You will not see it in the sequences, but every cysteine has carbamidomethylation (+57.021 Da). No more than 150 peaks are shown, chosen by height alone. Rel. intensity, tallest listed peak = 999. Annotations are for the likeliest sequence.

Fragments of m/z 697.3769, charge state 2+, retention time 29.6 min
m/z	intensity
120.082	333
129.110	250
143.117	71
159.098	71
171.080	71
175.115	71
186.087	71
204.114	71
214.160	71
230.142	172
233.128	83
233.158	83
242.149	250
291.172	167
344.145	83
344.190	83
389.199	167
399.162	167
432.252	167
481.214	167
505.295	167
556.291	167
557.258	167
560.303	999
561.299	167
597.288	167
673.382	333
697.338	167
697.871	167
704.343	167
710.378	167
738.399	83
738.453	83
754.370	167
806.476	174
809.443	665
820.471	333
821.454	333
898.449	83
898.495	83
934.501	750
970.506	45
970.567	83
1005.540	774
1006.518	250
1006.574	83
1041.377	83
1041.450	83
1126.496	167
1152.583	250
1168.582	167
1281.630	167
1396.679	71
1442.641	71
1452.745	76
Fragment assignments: y3 +GSK = 291.172, y6 +PAT = 560.303, y7 +I = 673.382, y8 +F = 820.471, y9 +N = 934.501, y10 +A = 1005.540, y11 +F = 1152.583, b3 +GAL = 242.149, b6-H2O = 556.291, b7-NH3 = 704.343, internal AN = 186.087, immonium F = 120.082
Ranked matches:
#1 GALFANFIPATGSK, probability 99%
Molecular formula: C65H100N16O18
Calculated monoisotopic mass: 1392.7402 Da
Mass error: -0.6 ppm
Explained intensity: 43%
Cleavages seen: 7 of 13
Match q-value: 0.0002
Order taken from the database: G1-L3, P9-T11, G12-K14

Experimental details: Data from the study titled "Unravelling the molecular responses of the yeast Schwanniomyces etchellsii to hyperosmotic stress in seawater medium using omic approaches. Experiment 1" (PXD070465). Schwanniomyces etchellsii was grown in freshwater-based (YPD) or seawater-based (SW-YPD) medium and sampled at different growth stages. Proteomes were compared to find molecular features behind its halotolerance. Sample details: organism: Schwanniomyces etchellsii; strain: CECT 11406; material: yeast cells. Cleaved with trypsin. Instrument used: TripleTOF 6600+.